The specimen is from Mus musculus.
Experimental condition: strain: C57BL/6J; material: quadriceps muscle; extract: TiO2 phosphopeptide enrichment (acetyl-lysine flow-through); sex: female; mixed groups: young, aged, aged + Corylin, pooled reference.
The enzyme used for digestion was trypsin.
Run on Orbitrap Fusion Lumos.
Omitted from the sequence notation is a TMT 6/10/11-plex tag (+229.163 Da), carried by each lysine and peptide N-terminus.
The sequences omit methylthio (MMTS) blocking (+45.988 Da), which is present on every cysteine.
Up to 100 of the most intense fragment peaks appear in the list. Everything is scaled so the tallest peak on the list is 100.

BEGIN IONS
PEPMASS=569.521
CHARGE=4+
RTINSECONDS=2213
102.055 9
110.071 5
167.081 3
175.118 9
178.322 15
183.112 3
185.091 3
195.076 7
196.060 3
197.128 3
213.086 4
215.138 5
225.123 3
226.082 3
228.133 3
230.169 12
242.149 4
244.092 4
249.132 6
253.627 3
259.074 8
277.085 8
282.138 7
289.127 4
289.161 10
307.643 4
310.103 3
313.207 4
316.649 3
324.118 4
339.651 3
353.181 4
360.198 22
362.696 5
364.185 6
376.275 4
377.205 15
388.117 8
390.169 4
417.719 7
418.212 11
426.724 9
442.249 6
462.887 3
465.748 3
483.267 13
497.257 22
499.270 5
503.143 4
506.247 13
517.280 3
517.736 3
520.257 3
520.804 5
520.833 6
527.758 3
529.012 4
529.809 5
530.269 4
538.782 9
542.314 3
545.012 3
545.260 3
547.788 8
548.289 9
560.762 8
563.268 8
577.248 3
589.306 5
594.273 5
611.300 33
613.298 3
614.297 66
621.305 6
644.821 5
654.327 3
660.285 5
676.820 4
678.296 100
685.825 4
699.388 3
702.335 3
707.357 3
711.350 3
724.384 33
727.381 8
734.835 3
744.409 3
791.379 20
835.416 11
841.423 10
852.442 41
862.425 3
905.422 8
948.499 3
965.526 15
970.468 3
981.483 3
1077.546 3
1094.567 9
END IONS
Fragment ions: 175.118 -> y1 +R, 289.161 -> y2 +N, 360.198 -> y3 +A, 497.257 -> y4 +H, 249.132 -> y4++, 611.300 -> y5 +N, 724.384 -> y6 +L, 362.696 -> y6++, 852.442 -> y7 +Q, 426.724 -> y7++, 965.526 -> y8 +I, 483.267 -> y8++, 1094.567 -> y9 +E, 547.788 -> y9++, 621.305 -> y10++ +M[Oxidation], 685.825 -> y11++ +E, 377.205 -> b1 +M[Oxidation], 506.247 -> b2 +E, 563.268 -> b3 +G, 678.296 -> b4 +D, 791.379 -> b5 +L, 905.422 -> b6 +N, 594.273 -> y5-NH3, 707.357 -> y6-NH3, 835.416 -> y7-NH3, 418.212 -> y7-NH3++, 948.499 -> y8-NH3, 1077.546 -> y9-NH3, 538.782 -> y9-H2O++, 589.306 -> y10-CH4SO++, 676.820 -> y11-H2O++, 442.249 -> b2-CH4SO, 499.270 -> b3-CH4SO, 545.260 -> b3-H2O, 614.297 -> b4-CH4SO, 660.285 -> b4-H2O, 727.381 -> b5-CH4SO, 841.423 -> b6-CH4SO, 970.468 -> b7-CH4SO, 226.082 -> internal NE-H2O, 228.133 -> internal LN, 242.149 -> internal IQ, 244.092 -> internal NE, 259.074 -> internal EM[Oxidation]-H2O, 277.085 -> internal EM[Oxidation], 390.169 -> internal M[Oxidation]EI, 102.055 -> imm E, 110.071 -> imm H, 230.169 -> cleaved tag, 548.289 -> y9++ 13C
Putative IDs:
#1 M[Oxidation]EGDLNEM[Oxidation]EIQLNHANR - 0.99
PTMs: oxidation on M1 and oxidation on M8; Theoretical neutral mass: 2274.0572 Da; Bond coverage: 16 of 16; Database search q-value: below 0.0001; Observed mass: 2274.055 Da; Stretches of unproven order: none